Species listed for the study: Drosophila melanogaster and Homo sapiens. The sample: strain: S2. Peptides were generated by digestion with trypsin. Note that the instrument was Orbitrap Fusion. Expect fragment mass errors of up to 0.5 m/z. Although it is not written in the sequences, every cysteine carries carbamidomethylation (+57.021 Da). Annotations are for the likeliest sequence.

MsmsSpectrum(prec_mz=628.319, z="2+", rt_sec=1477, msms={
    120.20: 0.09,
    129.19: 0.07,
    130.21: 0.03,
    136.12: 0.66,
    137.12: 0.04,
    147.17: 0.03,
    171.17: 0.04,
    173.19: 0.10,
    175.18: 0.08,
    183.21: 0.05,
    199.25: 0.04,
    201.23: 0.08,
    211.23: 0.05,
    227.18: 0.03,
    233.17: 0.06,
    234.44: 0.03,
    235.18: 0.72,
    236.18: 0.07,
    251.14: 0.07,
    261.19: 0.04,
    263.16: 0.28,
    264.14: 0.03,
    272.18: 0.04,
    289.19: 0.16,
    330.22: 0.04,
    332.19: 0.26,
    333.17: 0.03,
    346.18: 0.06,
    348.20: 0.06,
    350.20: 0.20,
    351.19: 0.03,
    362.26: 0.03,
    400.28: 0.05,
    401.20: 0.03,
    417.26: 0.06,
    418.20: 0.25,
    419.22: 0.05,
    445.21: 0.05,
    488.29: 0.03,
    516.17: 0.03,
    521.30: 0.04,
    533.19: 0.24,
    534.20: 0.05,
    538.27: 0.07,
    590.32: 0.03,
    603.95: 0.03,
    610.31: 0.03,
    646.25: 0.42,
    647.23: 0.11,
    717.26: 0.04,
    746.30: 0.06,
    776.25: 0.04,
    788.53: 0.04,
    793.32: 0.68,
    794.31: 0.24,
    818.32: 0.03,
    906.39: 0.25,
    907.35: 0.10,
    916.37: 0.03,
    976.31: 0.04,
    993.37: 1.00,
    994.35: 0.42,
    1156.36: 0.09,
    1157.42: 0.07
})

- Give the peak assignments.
  y1 = 175.18; y2 = 289.19; y3 = 418.20; y4 = 533.19; y5 = 646.25; y6 = 793.32; y7 = 906.39; y8 = 993.37; y9 = 1156.36; b2 = 263.16; b3 = 350.20; b5 = 610.31; y2-NH3 = 272.18; y3-H2O = 400.28; y4-NH3 = 516.17; y6-NH3 = 776.25; b3-H2O = 332.19; b4-H2O = 445.21; a2 = 235.18; imm. F = 120.20; imm. Y = 136.12; b3 isotope = 351.19; y3 isotope = 419.22; y4 isotope = 534.20; y5 isotope = 647.23; y6 isotope = 794.31; y7 isotope = 907.35; y8 isotope = 994.35; y9 isotope = 1157.42

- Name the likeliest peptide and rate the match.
  VYSLFLDENR
Posterior probability: 99%

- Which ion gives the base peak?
  Peak m/z 993.37 -> y8: the last 8 residues (SLFLDENR), charge 1+.

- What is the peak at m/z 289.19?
  m/z 289.19 is y2: the last 2 residues (NR), charge 1+.

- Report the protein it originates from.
  RuvB-like helicase 2 (rept, Q9V3K3, Drosophila melanogaster), residues 425 to 434.